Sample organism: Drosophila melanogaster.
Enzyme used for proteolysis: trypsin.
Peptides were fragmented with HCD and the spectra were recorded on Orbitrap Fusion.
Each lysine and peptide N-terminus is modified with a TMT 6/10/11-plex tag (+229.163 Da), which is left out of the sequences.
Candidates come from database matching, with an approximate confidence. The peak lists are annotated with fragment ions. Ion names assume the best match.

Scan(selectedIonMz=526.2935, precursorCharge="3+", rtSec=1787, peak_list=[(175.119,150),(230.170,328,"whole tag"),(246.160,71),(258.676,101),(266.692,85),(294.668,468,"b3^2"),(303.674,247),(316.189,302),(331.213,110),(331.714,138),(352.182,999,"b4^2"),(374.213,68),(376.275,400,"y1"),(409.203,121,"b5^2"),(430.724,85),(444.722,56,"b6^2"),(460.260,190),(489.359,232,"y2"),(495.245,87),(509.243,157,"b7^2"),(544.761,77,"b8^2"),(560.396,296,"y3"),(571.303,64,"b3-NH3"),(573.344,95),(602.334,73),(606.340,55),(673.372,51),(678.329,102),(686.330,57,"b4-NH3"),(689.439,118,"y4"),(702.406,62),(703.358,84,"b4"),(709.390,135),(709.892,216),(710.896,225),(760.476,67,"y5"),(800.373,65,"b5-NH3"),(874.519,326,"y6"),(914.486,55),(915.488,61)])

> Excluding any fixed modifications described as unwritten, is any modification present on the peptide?
No, none to report.

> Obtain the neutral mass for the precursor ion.
First m/z − 1.00728, then × 3: 1575.859 Da.

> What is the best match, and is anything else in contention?
1) RSDDNAEALK (0.99)

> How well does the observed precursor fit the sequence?
Theoretical m/z 526.2947; mass error -2.3 ppm.

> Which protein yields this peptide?
Adenylate kinase 2 (Ak2, Q9U915), residues 178 to 187.

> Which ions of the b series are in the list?
b3, b4, b5, b6, b7 and b8.